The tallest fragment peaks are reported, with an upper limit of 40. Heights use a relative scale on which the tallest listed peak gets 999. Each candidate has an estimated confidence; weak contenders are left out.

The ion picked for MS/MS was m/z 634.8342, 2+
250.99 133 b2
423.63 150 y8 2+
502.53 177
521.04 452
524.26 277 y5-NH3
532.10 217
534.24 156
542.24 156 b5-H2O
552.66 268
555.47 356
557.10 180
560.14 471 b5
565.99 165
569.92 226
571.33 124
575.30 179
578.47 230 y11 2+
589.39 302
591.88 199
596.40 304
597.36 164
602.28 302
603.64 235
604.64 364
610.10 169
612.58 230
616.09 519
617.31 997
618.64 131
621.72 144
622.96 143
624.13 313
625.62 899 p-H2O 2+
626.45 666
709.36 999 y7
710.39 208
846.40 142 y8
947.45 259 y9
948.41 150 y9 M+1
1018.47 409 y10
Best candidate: LHATHPAGTAHR
Probability correct: 0.99
Modifications: none; Elemental formula: C54H85N21O15; Bond coverage: 5 of 11; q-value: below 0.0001; Protein's organism: Mus musculus; Measured neutral mass: 1267.654 Da; Order taken from the database: P6-R12

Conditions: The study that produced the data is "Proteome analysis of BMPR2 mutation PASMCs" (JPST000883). In terms of species, the sample is from Mus musculus. Conditions of this sample: material: pulmonary artery smooth muscle cells; genotype: BMPR2 mutant, PERK conditional knockout; treatment: hypoxia. The digesting enzyme was trypsin. Data acquired on Orbitrap Fusion ETD. Fragment m/z values are accurate only to about 0.5.